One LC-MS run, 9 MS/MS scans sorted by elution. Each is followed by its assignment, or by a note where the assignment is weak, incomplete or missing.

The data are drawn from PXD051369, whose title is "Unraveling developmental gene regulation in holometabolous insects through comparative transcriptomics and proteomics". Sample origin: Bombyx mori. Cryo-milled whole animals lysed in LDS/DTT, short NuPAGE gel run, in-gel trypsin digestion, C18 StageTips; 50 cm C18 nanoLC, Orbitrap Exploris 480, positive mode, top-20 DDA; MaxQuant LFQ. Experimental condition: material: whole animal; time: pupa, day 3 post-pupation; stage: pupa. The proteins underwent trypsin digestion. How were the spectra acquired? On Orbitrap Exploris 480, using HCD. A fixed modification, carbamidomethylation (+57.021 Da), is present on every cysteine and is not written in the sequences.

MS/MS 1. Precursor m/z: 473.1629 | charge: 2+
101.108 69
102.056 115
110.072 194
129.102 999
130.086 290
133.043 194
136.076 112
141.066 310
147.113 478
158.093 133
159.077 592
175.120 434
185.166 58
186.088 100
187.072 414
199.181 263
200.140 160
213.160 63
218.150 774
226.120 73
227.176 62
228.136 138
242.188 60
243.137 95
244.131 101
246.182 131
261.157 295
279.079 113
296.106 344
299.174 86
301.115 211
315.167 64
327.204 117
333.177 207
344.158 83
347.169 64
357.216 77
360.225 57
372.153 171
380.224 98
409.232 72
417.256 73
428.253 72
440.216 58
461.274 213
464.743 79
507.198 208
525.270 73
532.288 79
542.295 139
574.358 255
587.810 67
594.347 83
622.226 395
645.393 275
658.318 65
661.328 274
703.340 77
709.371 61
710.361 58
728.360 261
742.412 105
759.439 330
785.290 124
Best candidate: CYDCGDR [0.90]
Mods: only the fixed ones
Formula: C35H52N12O15S2
Error: -0.4 ppm
Assigned peaks: 133.043 = a1, 136.076 = immonium Y, 158.093 = y1-NH3, 175.120 = y1, 296.106 = a2, 347.169 = y3, 507.198 = y4, 622.226 = y5, 785.290 = y6

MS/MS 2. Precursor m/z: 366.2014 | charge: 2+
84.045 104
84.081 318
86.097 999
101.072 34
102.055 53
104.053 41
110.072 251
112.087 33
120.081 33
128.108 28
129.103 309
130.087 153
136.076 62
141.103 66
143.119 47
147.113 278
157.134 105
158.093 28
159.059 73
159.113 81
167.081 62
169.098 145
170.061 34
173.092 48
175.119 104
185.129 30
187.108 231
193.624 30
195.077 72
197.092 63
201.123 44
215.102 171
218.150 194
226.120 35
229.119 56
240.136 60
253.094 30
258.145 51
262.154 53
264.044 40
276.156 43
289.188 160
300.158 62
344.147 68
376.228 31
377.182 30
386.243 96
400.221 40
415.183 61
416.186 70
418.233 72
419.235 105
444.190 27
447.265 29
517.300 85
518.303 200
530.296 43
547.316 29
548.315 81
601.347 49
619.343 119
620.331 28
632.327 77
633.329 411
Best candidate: VDVEAAK [0.95]
Mods: none
Formula: C31H54N8O12
Error: +2.9 ppm
Assigned peaks: 84.045 = immonium E-H2O, 84.081 = immonium K-NH3, 102.055 = immonium E, 129.103 = y1-H2O, 130.087 = y1-NH3, 147.113 = y1, 187.108 = a2, 197.092 = b2-H2O, 201.123 = y2-NH3, 215.102 = b2, 218.150 = y2, 289.188 = y3, 300.158 = int(VEA), 344.147 = int(DVE), 400.221 = y4-H2O, 415.183 = int(DVEA), 418.233 = y4, 517.300 = y5, 632.327 = y6

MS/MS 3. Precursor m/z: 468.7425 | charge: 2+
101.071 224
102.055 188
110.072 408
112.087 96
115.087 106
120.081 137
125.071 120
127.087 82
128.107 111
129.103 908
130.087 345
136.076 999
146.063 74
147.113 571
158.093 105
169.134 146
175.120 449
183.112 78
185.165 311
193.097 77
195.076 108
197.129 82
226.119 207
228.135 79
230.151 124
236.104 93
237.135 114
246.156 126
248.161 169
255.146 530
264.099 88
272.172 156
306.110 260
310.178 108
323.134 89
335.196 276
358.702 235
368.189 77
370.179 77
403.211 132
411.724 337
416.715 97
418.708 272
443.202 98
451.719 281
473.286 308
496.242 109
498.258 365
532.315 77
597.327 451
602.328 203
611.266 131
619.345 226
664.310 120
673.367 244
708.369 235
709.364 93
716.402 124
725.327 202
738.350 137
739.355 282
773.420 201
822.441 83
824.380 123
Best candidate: NPQVYSTK [0.98]
Mods: none
Formula: C41H65N11O14
Error: -0.9 ppm
Protein's organism: Bombyx mori
Assigned peaks: 101.071 = immonium Q, 129.103 = y1-H2O, 130.087 = y1-NH3, 136.076 = immonium Y, 147.113 = y1, 195.076 = b2-NH3, 230.151 = y2-H2O, 248.161 = y2, 323.134 = b3-NH3, 335.196 = y3, 403.211 = y7-NH3^2, 411.724 = y7^2, 498.258 = y4, 597.327 = y5, 822.441 = y7

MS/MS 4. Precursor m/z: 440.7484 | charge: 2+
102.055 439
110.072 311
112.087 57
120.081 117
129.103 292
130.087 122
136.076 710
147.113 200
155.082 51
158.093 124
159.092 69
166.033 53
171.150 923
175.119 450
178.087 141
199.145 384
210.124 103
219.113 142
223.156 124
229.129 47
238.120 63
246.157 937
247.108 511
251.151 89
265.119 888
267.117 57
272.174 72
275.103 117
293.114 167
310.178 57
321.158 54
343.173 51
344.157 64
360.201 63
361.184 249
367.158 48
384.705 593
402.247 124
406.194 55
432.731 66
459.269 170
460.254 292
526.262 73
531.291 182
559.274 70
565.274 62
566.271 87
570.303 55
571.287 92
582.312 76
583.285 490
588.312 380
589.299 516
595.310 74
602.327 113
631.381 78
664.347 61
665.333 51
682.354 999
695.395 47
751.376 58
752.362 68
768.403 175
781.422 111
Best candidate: VVVGTSYR [0.95]
Mods: none
Formula: C39H65N11O12
Error: +0.9 ppm
Protein's organism: Bombyx mori
Assigned peaks: 112.087 = immonium R-NH3, 136.076 = immonium Y, 158.093 = y1-NH3, 171.150 = a2, 175.119 = y1, 199.145 = b2, 321.158 = y2-NH3, 526.262 = y4, 565.274 = y5-H2O, 583.285 = y5, 664.347 = y6-H2O, 665.333 = y6-NH3, 682.354 = y6, 781.422 = y7

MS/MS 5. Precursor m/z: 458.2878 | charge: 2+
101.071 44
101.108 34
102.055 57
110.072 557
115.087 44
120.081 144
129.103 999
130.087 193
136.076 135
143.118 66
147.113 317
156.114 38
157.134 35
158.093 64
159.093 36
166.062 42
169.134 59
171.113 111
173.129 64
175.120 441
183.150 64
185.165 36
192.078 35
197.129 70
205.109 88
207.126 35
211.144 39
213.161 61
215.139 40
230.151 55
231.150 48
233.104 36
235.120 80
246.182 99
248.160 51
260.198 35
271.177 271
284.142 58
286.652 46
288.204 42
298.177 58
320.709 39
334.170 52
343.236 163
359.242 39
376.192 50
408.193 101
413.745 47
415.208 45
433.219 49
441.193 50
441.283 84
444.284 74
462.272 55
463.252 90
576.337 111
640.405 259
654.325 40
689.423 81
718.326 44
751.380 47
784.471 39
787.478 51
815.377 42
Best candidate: KFPVTPVK [0.90]
Mods: none
Formula: C45H74N10O10
Error: +2.3 ppm
Protein's organism: Bombyx mori
Assigned peaks: 101.108 = a1, 120.081 = immonium F, 129.103 = y1-H2O, 130.087 = y1-NH3, 147.113 = y1, 246.182 = y2, 298.177 = int(PVT), 320.709 = y6^2, 343.236 = y3, 444.284 = y4, 640.405 = y6, 787.478 = y7

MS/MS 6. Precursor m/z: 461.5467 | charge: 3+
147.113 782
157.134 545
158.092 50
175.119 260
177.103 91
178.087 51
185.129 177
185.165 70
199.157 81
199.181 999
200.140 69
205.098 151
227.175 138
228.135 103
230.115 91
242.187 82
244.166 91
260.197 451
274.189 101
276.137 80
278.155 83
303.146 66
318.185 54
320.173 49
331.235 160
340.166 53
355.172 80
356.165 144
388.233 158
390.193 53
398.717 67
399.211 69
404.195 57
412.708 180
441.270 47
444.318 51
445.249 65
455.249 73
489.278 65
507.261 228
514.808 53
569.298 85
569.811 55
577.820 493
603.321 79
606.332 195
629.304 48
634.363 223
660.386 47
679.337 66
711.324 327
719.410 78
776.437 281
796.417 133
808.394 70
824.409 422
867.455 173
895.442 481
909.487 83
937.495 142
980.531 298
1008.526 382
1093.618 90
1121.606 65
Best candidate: unidentified
Several fragments fit a peptide of similar m/z: LIYRNYNLALK/3 at m/z 460.94, with 147.113 = y1, 227.175 = b2, 260.197 = y2, 331.235 = y3, 444.318 = y4, 660.386 = b5, 937.495 = b7, 1121.606 = b9

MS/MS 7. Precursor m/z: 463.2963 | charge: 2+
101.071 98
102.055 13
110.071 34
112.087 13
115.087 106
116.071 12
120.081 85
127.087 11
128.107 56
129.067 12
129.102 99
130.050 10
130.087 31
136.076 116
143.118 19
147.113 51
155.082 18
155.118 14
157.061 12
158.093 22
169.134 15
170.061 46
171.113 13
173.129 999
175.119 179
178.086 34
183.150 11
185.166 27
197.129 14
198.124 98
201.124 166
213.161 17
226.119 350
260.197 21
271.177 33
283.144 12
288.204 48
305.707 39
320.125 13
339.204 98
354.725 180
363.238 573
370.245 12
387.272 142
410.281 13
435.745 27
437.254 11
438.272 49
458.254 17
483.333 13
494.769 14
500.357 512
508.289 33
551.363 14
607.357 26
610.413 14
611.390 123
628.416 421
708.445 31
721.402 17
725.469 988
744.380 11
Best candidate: TVPQIVLR [0.98]
Mods: none
Formula: C42H76N12O11
Error: +2.6 ppm
Protein's organism: Bombyx mori
Assigned peaks: 101.071 = immonium Q, 112.087 = immonium R-NH3, 158.093 = y1-NH3, 169.134 = int(VP-CO), 173.129 = a2, 175.119 = y1, 185.166 = int(IV-CO), 197.129 = int(VP), 198.124 = int(PQ-CO), 201.124 = b2, 213.161 = int(IV), 226.119 = int(PQ), 271.177 = y2-NH3, 288.204 = y2, 339.204 = int(PQI), 354.725 = y6-NH3^2, 363.238 = y6^2, 370.245 = y3-NH3, 387.272 = y3, 438.272 = int(VPQI), 483.333 = y4-NH3, 500.357 = y4, 611.390 = y5-NH3, 628.416 = y5, 708.445 = y6-NH3, 725.469 = y6

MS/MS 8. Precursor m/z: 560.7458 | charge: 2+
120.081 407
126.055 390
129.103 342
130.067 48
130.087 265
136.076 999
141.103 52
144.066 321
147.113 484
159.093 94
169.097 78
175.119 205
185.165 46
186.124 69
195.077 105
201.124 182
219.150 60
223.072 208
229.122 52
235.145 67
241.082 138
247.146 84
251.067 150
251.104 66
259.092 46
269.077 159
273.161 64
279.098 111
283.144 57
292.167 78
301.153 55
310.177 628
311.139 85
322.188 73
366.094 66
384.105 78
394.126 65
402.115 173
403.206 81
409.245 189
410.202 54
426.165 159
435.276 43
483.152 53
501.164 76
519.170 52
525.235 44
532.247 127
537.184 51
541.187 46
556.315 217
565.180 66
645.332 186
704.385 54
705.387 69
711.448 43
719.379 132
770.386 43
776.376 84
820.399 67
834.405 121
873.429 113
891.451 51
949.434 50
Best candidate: unknown

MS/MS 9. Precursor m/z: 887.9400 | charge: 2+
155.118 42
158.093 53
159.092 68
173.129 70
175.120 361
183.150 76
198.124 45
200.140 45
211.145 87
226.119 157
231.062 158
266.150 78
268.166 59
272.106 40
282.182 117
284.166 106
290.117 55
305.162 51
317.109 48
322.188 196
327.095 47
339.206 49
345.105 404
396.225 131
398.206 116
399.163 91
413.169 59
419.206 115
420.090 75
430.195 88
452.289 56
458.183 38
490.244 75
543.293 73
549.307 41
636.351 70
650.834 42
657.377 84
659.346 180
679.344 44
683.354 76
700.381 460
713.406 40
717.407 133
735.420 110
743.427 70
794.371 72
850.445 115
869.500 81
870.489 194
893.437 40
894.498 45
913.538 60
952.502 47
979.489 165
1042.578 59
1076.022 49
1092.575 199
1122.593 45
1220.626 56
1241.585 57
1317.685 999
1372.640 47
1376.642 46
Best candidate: DDNIPQLEDVSNFLR [0.90]
Mods: none
Formula: C76H119N21O28
Error: +6.8 ppm
Assigned peaks: 158.093 = y1-NH3, 175.120 = y1, 183.150 = int(IP-CO), 198.124 = int(PQ-CO), 211.145 = int(IP), 226.119 = int(PQ), 231.062 = b2, 317.109 = a3, 327.095 = b3-H2O, 339.206 = int(IPQ), 345.105 = b3, 430.195 = a4, 452.289 = int(IPQL), 458.183 = b4, 490.244 = y8^2, 549.307 = y4, 636.351 = y5, 650.834 = y11-NH3^2, 659.346 = y11^2, 717.407 = y6-H2O, 735.420 = y6, 850.445 = y7, 979.489 = y8, 1092.575 = y9, 1220.626 = y10, 1317.685 = y11